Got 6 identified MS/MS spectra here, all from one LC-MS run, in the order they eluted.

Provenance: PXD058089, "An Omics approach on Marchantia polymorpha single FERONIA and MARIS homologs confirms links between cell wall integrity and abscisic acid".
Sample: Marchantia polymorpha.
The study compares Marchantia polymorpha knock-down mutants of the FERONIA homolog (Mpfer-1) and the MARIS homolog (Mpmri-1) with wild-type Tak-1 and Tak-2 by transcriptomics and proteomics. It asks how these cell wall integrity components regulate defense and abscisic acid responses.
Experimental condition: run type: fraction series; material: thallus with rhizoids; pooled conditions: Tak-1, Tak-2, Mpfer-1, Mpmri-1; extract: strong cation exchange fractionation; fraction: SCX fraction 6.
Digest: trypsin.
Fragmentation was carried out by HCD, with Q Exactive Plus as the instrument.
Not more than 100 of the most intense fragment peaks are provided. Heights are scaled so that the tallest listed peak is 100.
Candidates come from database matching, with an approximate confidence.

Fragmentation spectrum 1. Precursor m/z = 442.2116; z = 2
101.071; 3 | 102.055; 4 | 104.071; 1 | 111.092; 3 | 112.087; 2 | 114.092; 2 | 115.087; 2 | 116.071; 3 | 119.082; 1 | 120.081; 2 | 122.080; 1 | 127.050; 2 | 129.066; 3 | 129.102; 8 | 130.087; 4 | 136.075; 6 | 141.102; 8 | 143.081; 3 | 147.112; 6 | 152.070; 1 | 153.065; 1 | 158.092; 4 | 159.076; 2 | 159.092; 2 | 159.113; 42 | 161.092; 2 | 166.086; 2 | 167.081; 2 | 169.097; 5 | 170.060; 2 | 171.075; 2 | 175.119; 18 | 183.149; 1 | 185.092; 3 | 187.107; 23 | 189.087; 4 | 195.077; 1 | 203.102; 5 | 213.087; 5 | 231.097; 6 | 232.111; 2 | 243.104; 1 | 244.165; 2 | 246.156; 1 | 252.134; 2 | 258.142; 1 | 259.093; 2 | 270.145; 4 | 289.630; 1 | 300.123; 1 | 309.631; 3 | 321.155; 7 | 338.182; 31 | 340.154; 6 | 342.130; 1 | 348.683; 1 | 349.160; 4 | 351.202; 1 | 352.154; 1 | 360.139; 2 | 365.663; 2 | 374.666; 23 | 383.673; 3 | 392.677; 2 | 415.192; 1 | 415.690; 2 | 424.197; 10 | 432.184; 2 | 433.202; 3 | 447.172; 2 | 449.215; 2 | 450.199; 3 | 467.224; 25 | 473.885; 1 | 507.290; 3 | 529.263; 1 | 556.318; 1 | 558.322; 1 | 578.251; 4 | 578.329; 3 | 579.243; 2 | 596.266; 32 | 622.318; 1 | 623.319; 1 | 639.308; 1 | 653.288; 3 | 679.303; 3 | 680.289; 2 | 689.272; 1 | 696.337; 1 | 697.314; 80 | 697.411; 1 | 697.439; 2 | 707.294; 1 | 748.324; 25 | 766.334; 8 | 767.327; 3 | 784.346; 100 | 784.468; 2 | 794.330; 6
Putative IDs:
1) VSTEEYR: firm, 99%
Fragment assignments: y(1) (175.12); y(2) (338.18); y(3) (467.22); y(4) (596.27); y(5) (697.31); y(5)^2 (349.16); y(6) (784.35); y(6)^2 (392.68); b(2) (187.11); y(1)-17 (158.09); y(2)-17 (321.16); y(3)-18 (449.22); y(3)-17 (450.20); y(4)-18 (578.25); y(4)-17 (579.24); y(4)-18^2 (289.63); y(5)-18 (679.30); y(5)-17 (680.29); y(5)-18^2 (340.15); y(6)-18 (766.33); y(6)-18^2 (383.67); b(2)-18 (169.10); b(3)-18 (270.15); a(2) (159.11); precursor-18^2 (433.20); int(ST-28) (161.09); int(ST-18) (171.08); int(ST) (189.09); int(TE-28) (203.10); int(TE-18) (213.09); int(TE) (231.10); int(EE) (259.09); int(TEE-18) (342.13); int(TEE) (360.14); int(STEE) (447.17); E immonium (102.06); R-17 immonium (112.09); Y immonium (136.08)

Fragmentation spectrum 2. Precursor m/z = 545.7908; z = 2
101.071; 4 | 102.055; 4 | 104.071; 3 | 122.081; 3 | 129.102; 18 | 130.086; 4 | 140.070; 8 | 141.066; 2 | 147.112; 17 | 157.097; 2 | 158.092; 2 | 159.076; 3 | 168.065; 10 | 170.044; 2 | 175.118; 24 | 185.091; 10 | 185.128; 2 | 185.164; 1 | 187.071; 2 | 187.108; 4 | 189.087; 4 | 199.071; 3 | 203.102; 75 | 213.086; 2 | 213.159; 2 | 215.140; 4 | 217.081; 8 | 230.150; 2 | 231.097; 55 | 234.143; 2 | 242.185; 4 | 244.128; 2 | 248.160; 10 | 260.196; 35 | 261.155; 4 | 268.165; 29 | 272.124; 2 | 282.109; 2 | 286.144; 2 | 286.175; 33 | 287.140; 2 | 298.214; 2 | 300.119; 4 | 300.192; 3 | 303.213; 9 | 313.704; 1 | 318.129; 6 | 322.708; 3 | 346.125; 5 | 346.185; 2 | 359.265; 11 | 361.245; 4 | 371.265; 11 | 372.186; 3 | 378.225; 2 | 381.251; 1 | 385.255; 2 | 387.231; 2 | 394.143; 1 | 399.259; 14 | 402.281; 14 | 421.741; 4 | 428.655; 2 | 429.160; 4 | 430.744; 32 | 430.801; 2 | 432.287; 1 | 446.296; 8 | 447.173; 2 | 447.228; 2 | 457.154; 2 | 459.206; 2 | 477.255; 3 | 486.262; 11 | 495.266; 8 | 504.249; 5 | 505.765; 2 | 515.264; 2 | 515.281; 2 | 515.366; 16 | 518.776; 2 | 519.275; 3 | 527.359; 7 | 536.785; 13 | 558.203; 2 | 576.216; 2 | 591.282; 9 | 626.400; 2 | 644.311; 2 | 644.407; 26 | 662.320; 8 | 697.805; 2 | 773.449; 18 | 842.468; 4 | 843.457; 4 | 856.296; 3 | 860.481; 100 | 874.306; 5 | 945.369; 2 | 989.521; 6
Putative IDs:
1) TESEEIVKR: firm, 99%
Fragment assignments: y(1) (175.12); y(2) (303.21); y(3) (402.28); y(4) (515.37); y(5) (644.41); y(5)^2 (322.71); y(6) (773.45); y(6)^2 (387.23); y(7) (860.48); y(7)^2 (430.74); y(8) (989.52); y(8)^2 (495.27); b(2) (231.10); b(3) (318.13); b(4) (447.17); b(5) (576.22); y(1)-17 (158.09); y(3)-17 (385.26); y(5)-18 (626.40); y(5)-18^2 (313.70); y(6)-18^2 (378.23); y(7)-18 (842.47); y(7)-17 (843.46); y(7)-18^2 (421.74); y(8)-18^2 (486.26); b(2)-18 (213.09); b(3)-18 (300.12); b(4)-18 (429.16); b(5)-18 (558.20); a(2) (203.10); precursor-18^2 (536.79); int(IV-28) (185.16); int(ES-28) (189.09); int(ES-18) (199.07); int(IV) (213.16); int(ES) (217.08); int(ESE) (346.13); int(SEEI) (459.21); E immonium (102.06)

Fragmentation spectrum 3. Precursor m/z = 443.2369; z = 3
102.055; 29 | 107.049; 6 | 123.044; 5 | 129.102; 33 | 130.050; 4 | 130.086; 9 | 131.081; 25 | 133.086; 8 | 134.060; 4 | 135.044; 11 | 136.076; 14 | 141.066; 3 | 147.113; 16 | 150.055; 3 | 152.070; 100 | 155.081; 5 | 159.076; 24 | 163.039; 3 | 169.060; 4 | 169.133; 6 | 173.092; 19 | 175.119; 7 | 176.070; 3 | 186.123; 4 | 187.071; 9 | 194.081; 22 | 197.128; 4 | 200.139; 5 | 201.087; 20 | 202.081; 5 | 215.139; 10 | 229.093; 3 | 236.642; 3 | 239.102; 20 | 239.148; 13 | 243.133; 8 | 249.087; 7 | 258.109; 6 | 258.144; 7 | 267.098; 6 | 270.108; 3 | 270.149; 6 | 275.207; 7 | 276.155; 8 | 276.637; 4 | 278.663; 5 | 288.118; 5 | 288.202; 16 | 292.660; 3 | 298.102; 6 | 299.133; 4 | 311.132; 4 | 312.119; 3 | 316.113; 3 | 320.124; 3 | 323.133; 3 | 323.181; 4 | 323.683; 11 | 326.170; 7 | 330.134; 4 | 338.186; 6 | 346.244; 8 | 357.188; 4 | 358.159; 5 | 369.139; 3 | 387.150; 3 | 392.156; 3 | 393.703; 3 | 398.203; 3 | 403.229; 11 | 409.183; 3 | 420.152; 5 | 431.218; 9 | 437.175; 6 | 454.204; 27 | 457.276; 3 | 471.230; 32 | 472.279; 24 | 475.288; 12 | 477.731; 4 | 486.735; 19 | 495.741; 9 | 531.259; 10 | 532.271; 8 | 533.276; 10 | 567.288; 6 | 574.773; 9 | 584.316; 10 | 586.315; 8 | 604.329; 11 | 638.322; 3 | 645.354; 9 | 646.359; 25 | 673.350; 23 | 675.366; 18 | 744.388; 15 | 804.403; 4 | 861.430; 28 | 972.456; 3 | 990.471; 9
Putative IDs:
1) KNNNLASNPVEK: firm, 99%
Fragment assignments: y(1) (147.11); y(2) (276.16); y(4) (472.28); y(4)^2 (236.64); y(5) (586.32); y(6) (673.35); y(7) (744.39); b(3) (357.19); b(4) (471.23); b(5) (584.32); b(5)^2 (292.66); y(1)-18 (129.10); y(1)-17 (130.09); y(2)-18 (258.14); b(4)-17 (454.20); b(5)-17 (567.29); b(6)-17 (638.32); E immonium (102.06)

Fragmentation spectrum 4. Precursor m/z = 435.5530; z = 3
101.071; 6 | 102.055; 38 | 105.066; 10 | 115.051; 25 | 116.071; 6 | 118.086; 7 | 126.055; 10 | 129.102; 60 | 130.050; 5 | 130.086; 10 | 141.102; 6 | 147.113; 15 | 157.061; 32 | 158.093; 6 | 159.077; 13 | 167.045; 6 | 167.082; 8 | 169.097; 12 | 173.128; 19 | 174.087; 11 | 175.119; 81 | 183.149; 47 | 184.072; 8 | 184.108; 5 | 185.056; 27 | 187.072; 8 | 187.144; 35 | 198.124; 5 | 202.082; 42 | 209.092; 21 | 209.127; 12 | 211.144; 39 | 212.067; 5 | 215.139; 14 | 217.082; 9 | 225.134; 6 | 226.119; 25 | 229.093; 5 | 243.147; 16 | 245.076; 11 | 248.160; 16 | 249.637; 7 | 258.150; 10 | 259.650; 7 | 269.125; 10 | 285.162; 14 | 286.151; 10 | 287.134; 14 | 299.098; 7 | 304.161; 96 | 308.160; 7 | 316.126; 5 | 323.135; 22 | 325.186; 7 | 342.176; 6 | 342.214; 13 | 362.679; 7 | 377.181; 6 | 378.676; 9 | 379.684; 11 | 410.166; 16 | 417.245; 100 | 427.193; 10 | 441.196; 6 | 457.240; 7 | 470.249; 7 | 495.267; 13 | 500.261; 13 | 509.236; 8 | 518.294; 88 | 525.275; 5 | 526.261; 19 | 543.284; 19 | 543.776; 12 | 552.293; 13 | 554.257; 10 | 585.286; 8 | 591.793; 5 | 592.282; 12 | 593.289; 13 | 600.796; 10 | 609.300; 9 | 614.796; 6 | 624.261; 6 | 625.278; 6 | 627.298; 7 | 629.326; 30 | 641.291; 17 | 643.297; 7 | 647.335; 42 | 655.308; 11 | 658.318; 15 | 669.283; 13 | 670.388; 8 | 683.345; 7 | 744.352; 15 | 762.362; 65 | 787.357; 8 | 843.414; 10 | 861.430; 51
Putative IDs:
1) SNNKVDETIER: firm, 99%
Fragment assignments: y(1) (175.12); y(2) (304.16); y(3) (417.25); y(3)^2 (209.13); y(4) (518.29); y(4)^2 (259.65); y(5) (647.34); y(6) (762.36); y(7) (861.43); y(8)^2 (495.27); y(9)^2 (552.29); b(2) (202.08); b(3) (316.13); b(5) (543.28); b(6) (658.32); b(7) (787.36); y(1)-17 (158.09); y(2)-18 (286.15); y(2)-17 (287.13); y(5)-18 (629.33); y(6)-18 (744.35); y(7)-18 (843.41); y(9)-17^2 (543.78); y(10)-17^2 (600.80); b(2)-18 (184.07); b(2)-17 (185.06); b(3)-17 (299.10); b(4)-17 (427.19); b(5)-18 (525.28); b(5)-17 (526.26); b(6)-17 (641.29); a(2) (174.09); int(TI-28) (187.14); int(TI) (215.14); int(DE-28) (217.08); int(NN) (229.09); int(NK) (243.15); int(DE) (245.08); int(NKV) (342.21); int(NKVD) (457.24); E immonium (102.06)

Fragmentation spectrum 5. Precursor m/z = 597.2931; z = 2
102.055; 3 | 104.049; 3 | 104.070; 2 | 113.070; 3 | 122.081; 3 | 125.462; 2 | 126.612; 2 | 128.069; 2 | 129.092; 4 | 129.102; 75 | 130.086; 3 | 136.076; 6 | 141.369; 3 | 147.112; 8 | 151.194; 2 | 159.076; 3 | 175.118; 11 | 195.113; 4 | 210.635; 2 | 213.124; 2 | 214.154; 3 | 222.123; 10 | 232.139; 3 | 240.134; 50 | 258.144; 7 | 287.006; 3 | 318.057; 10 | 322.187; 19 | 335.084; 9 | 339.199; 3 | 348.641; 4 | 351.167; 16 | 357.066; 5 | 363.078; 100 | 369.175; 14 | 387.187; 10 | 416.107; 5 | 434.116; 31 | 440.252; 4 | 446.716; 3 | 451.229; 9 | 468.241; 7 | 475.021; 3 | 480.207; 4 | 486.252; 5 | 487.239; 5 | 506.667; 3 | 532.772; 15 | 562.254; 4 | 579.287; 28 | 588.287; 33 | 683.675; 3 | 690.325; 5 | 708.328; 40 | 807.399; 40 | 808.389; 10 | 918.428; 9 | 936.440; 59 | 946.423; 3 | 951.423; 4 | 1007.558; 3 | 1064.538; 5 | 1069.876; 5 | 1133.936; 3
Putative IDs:
1) EKEVEQEFR: firm, 99%
Fragment assignments: y(1) (175.12); y(2) (322.19); y(3) (451.23); y(4) (579.29); y(5) (708.33); y(6) (807.40); y(7) (936.44); y(8) (1064.54); y(8)^2 (532.77); b(2) (258.14); b(3) (387.19); b(4) (486.25); y(5)-18 (690.33); y(7)-18 (918.43); b(2)-18 (240.13); b(3)-18 (369.18); b(4)-18 (468.24); a(1) (102.06); precursor-18^2 (588.29)

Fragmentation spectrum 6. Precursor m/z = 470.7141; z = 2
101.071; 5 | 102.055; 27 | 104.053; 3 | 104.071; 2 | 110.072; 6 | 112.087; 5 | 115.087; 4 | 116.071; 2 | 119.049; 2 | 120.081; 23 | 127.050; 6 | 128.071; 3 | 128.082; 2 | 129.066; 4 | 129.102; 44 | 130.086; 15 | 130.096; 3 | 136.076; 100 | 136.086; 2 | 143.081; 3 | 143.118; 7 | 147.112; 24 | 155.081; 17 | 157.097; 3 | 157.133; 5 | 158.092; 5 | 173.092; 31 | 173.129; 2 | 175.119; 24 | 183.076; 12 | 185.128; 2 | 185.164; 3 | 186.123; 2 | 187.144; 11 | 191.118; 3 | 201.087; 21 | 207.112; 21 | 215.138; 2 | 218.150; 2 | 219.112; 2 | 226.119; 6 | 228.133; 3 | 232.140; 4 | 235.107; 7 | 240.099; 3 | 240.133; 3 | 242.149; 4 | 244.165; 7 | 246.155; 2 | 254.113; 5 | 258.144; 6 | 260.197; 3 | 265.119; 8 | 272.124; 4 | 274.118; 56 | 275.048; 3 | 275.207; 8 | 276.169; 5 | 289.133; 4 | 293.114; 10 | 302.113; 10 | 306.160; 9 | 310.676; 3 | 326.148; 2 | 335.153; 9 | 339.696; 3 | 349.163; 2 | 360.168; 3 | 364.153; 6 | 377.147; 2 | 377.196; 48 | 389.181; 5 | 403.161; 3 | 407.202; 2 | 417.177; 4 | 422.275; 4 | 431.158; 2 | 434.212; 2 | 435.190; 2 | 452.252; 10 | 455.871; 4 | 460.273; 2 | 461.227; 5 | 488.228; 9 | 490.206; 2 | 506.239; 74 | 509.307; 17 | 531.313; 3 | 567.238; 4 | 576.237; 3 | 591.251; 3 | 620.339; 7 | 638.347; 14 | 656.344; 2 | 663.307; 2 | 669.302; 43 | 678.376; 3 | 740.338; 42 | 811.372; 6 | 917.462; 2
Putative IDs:
1) EAAYEAMR: firm, 99%
Fragment assignments: y(1) (175.12); y(2) (306.16); y(3) (377.20); y(4) (506.24); y(5) (669.30); y(5)^2 (335.15); y(6) (740.34); y(7) (811.37); b(2) (201.09); b(3) (272.12); b(4) (435.19); y(1)-17 (158.09); y(2)-17 (289.13); y(3)-17 (360.17); y(4)-18 (488.23); y(5)-18^2 (326.15); b(2)-18 (183.08); b(3)-18 (254.11); b(4)-18 (417.18); a(1) (102.06); a(2) (173.09); int(AA-28) (115.09); int(AA) (143.08); int(AY-28) (207.11); int(AY) (235.11); int(YE-28) (265.12); int(YE) (293.11); M immonium (104.05); R-17 immonium (112.09); Y immonium (136.08)